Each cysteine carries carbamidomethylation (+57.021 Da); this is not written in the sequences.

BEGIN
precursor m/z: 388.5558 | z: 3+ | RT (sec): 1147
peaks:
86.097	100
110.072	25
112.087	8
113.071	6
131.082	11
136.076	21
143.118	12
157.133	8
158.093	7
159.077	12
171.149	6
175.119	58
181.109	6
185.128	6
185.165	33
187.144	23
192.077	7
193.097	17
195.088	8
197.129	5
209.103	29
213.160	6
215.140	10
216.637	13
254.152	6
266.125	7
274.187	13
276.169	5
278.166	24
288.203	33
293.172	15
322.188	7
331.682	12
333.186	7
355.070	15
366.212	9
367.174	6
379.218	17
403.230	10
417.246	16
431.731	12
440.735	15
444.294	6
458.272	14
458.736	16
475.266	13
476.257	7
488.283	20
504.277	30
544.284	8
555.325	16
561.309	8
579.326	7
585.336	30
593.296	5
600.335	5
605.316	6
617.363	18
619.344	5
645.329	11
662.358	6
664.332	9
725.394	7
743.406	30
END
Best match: VIAHGTPAEIR
How sure: 99%
Other possibilities: none
Modifications: none; Formula: C51H86N16O15; Calculated monoisotopic mass: 1162.6459 Da; Share of listed intensity explained: 56%; Bond coverage: 8 of 10; Order not fixed by the main ion series: V1-I2, G5-T6
Peak annotations:
L/I immonium: 86.097
H immonium: 110.072
R-NH3 immonium: 112.087
int. GT-CO: 131.082
int. IA-CO: 157.133
y1-NH3: 158.093
int. GT: 159.077
y1: 175.119
int. AH-CO: 181.109
int. IA: 185.128
a2: 185.165
int. HG: 195.088
int. AH: 209.103
b2: 213.160
int. AHG: 266.125
y2: 288.203
y5²⁺: 293.172
int. IAH: 322.188
int. AHGT: 367.174
y3: 417.246
y8-H2O²⁺: 431.731
y8²⁺: 440.735
y9²⁺: 476.257
y4: 488.283
b6: 579.326
y5: 585.336
y7-H2O: 725.394
y7: 743.406

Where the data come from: The material is from Frankia alni ACN14a. Sample details: strain: ACN14a. The proteins had been digested by trypsin. Acquisition was done on Q Exactive.